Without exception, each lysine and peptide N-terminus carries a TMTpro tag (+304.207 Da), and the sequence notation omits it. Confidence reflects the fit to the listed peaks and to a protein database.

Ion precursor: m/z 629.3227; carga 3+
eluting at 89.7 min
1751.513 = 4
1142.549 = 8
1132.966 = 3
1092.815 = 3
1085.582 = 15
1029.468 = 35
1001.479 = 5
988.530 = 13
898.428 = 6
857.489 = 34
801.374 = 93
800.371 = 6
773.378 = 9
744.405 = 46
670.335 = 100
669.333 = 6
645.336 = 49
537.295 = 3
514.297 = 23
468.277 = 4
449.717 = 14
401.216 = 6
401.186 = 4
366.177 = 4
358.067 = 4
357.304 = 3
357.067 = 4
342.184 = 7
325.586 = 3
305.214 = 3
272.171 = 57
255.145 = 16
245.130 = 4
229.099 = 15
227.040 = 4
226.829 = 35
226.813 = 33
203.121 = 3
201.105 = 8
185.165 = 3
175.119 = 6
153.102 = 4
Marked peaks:
175.119	y1
272.171	y2
401.216	y3
514.297	y4
645.336	y5
744.405	y6
857.489	y7
988.530	y8
1085.582	y9
468.277	b1
670.335	b3
801.374	b4
898.428	b5
1029.468	b6
1142.549	b7
255.145	y2-NH3
537.295	b2-H2O
773.378	a4
1001.479	a6
201.105	internal-MP-CO
229.099	internal-MP
245.130	internal-ML
342.184	internal-PML
305.214	cleaved tag
Sequences that fit:
1) YSDMPMLVMLEPR 0.99
Calculated mass: 1884.9472 Da
Precursor mass error: -0.5 ppm
Intensity explained: 80%
Cleavages seen: 11 of 12
Precursor neutral mass: 1884.946 Da

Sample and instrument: Cleavage enzyme: trypsin. Which instrument? Orbitrap Fusion Lumos.